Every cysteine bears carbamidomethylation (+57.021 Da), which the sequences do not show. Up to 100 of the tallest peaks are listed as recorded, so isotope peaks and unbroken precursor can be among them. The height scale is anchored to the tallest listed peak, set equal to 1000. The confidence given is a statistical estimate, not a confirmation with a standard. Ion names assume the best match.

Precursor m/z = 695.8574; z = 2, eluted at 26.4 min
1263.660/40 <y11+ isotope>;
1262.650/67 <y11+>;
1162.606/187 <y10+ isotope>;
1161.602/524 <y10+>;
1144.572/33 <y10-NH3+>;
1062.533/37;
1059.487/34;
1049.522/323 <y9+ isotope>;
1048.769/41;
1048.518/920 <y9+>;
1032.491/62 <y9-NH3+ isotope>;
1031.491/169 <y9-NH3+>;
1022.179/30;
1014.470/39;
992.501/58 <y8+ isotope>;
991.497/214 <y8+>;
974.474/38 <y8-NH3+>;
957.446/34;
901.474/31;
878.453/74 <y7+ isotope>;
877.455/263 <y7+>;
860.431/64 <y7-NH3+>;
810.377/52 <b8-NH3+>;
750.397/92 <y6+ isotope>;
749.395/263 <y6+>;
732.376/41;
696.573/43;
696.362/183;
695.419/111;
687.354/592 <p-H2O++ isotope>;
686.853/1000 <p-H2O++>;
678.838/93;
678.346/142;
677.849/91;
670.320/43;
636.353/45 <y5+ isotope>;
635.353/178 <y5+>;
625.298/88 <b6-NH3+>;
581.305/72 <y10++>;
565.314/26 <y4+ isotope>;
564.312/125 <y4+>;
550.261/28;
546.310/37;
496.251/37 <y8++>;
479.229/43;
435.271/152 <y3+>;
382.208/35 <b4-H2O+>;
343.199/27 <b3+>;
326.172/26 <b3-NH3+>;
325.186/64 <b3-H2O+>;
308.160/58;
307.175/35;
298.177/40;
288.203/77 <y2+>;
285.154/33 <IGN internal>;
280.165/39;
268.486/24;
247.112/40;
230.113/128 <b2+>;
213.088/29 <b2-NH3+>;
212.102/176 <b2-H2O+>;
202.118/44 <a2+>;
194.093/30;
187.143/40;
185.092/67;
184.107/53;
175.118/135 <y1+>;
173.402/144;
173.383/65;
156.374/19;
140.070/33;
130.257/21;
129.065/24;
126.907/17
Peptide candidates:
  QTIGNQNAEFIR [99%]
PTMs: none | Matched intensity: 78% | Bonds covered: 11 of 11 | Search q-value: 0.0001 | Source protein: Type I restriction enzyme endonuclease subunit (hsdR, A0A0D8FU28) | Protein positions: 164-175 | Taxon: Ferrimicrobium acidiphilum | Precursor neutral mass: 1389.700 Da

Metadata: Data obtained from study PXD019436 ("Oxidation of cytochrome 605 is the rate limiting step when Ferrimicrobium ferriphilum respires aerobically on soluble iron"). The biological material was derived from Ferrimicrobium acidiphilum DSM 19497. Sample conditions: run type: fraction series; strain: DSM 19497; material: cells; fraction: basic reverse phase fraction 06. The proteins had been digested by trypsin. Measured on Orbitrap Fusion (HCD).